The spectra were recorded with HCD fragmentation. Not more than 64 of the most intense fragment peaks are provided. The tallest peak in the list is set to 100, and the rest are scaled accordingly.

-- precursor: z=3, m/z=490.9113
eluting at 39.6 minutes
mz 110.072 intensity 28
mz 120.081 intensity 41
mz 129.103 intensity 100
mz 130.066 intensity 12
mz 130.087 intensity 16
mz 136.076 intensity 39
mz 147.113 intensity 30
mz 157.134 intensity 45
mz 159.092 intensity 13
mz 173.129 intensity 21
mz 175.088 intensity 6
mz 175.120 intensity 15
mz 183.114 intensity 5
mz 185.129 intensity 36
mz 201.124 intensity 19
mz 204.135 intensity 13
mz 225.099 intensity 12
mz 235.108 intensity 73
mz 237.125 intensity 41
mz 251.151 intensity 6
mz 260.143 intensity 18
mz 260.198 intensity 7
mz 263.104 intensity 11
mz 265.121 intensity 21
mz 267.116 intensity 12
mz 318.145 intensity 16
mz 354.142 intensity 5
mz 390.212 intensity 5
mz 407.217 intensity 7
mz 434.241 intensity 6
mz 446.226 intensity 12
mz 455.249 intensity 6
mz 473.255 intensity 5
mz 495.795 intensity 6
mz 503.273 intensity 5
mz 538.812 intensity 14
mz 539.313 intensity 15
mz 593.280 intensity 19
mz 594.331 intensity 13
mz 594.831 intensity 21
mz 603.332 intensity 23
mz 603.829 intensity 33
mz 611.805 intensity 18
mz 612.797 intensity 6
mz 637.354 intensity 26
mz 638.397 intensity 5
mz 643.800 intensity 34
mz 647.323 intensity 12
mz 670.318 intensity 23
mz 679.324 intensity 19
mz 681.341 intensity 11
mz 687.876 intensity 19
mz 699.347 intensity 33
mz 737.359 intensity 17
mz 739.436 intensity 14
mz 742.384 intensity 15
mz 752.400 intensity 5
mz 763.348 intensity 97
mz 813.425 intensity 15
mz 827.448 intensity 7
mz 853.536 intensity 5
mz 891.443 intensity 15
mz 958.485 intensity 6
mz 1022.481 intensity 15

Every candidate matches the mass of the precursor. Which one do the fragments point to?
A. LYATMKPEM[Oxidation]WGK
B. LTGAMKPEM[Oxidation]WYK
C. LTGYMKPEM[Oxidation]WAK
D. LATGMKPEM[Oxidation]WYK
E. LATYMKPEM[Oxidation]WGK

E, i.e. LATYMKPEM[Oxidation]WGK. Compare the matched b and y ions: 8 for A, 2 for B, 2 for C, 5 for D and 11 for E.

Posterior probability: 99%
Peak labels: 129.10 y1-18 | 763.35 y6 | 157.13 a2 | 136.08 imm(Y) | 185.13 b2 | 643.80 y10(2+) | 699.35 y6-64 | 147.11 y1 | 670.32 y11-18(2+) | 679.32 y11(2+) | 593.28 y9(2+) | 611.81 y10-64(2+) | 130.09 y1-17 | 891.44 y7 | 1022.48 y8 | 204.14 y2 | 159.09 imm(W) | 446.23 y7(2+) | 647.32 y11-64(2+) | 827.45 y7-64 | 958.49 y8-64 | 390.21 y3 | 473.26 y4-64